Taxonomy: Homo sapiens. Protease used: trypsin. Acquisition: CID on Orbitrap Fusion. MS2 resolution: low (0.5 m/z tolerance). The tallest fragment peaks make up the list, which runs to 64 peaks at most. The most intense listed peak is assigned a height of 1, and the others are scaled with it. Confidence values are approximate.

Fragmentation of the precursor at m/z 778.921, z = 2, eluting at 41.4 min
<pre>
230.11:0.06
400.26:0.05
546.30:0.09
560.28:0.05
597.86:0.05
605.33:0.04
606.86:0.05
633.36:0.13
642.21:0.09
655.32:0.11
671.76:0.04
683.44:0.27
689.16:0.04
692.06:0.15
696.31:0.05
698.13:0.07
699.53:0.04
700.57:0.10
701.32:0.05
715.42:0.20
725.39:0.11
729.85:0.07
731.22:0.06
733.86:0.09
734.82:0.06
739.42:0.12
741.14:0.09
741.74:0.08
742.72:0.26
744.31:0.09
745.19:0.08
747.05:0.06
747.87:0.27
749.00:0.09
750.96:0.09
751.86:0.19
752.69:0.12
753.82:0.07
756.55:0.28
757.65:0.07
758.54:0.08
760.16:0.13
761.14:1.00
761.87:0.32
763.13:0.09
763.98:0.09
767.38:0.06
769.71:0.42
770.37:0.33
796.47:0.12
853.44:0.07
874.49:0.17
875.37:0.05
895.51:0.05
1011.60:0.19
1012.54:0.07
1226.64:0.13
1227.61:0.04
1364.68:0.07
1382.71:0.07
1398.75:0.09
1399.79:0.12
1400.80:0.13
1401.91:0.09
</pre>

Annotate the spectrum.
560.28: y5
761.14: y8
874.49: y9
1011.60: y10
1226.64: y12
546.30: b3
683.44: b4
796.47: b5
853.44: b6
606.86: b10(2+)
1382.71: b12
692.06: b12(2+)
744.31: y8-NH3
400.26: b2-H2O
1364.68: b12-H2O
655.32: a4
769.71: parent-H2O(2+)
875.37: y9+i
1012.54: y10+i
1227.61: y12+i

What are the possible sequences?
(tmt)-TSQHLGSGQSAVR 99%